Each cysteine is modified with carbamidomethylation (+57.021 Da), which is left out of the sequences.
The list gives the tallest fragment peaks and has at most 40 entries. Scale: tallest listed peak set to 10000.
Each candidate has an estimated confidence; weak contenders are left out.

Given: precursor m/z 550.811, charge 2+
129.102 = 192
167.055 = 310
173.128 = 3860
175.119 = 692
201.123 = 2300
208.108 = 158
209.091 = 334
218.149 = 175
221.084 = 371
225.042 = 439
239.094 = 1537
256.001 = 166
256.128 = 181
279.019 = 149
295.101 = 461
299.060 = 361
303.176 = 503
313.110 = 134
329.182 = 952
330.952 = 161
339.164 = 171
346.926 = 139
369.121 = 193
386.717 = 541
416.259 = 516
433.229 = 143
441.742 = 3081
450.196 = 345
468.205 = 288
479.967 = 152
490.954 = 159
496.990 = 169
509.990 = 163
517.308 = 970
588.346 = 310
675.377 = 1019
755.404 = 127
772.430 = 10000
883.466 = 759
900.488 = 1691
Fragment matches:
175.12 y1
303.18 y2
416.26 y3
517.31 y4
588.35 y5
675.38 y6
772.43 y7
386.72 y7++
900.49 y8
201.12 b2
329.18 b3
755.40 y7-NH3
883.47 y8-NH3
441.74 y8-H2O++
173.13 a2
256.13 internal PSA
Putative IDs:
* TVQPSATLQR - highly likely
Modified residues: none
Calculated mass: 1099.5986 Da
Intensity explained: 80%
Neutral mass: 1099.607 Da
Residues the ladder does not order: T1-V2

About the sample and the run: Sample species: Homo sapiens. Fragmented by HCD.